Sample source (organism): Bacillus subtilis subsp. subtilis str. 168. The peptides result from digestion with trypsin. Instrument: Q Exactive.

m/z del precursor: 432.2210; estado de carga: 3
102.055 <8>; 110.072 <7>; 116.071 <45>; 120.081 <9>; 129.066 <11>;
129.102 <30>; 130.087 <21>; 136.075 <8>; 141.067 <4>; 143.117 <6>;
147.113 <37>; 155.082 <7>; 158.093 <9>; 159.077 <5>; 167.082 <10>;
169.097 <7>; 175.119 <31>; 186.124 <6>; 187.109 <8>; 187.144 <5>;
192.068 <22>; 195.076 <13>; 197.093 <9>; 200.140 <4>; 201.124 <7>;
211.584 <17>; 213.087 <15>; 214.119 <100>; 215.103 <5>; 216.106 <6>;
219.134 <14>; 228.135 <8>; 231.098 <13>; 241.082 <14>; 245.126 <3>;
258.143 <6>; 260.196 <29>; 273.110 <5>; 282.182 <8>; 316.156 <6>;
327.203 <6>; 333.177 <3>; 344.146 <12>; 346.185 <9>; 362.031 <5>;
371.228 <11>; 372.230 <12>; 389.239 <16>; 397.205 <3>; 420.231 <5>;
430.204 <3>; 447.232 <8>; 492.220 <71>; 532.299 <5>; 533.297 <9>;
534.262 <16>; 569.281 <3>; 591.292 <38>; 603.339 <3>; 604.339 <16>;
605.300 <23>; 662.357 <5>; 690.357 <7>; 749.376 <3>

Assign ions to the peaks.
- 175.12: y1
- 346.19: y3
- 447.23: y4
- 534.26: y5
- 605.30: y6
- 492.22: b4
- 591.29: b5
- 690.36: b6
- 158.09: y1-NH3
- 430.20: y4-NH3
- 258.14: int(VAS)
- 136.08: imm(Y)

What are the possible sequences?
RGYDVVASTGNR 99%

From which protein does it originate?
Putative quinone oxidoreductase YhfP (yhfP, O07615), residues 174 to 185.

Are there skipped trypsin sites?
Cleavage was missed after R1, for a total of 1.